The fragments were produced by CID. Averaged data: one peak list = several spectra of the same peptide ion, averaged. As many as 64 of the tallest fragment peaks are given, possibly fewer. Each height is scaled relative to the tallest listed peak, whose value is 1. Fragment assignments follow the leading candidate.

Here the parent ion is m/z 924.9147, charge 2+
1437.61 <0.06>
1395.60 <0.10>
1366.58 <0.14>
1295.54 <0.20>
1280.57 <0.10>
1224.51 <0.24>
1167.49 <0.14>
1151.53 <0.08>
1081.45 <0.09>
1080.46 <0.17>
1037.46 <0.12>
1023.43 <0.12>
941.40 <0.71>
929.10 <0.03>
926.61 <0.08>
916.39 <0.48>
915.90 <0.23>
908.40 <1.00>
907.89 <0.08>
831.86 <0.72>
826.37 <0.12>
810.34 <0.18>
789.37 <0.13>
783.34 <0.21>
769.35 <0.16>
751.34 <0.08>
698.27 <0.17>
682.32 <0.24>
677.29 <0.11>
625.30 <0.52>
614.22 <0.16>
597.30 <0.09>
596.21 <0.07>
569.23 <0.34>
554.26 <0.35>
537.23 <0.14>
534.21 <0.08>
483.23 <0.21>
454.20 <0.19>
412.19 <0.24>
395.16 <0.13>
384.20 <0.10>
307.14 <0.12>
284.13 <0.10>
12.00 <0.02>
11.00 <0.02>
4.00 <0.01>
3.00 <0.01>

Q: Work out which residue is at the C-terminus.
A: K = lysine.

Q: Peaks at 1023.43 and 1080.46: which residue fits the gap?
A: The distance between the peaks is 57.03, which fits the residue mass of glycine (G), 57.02.

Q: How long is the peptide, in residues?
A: It has 18 residues.

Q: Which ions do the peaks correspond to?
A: b2 = 284.13, y2 = 307.14, a4 = 384.20, b4 = 412.19, y3 = 454.20, b5 = 483.23, b6 = 554.26, y4 = 569.23, a7 = 597.30, b7 = 625.30, b8 = 682.32, y5 = 698.27, b9-H2O = 751.34, b9 = 769.35, y16++ = 783.34, b10 = 826.37, y17++ = 831.86, y7 = 908.40, prec-H2O++ = 915.90, prec-NH3++ = 916.39, b11 = 941.40, y8 = 1023.43, y9 = 1080.46, y9 isotope = 1081.45, b13 = 1151.53, y10 = 1167.49, y11 = 1224.51, b14 = 1280.57, y12 = 1295.54, y13 = 1366.58, b15 = 1395.60, y14 = 1437.61

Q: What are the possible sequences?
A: WPGAAAAGSGDPLEDFC[Carbamidomethyl]K
Estimated confidence: almost certain
Could also be: none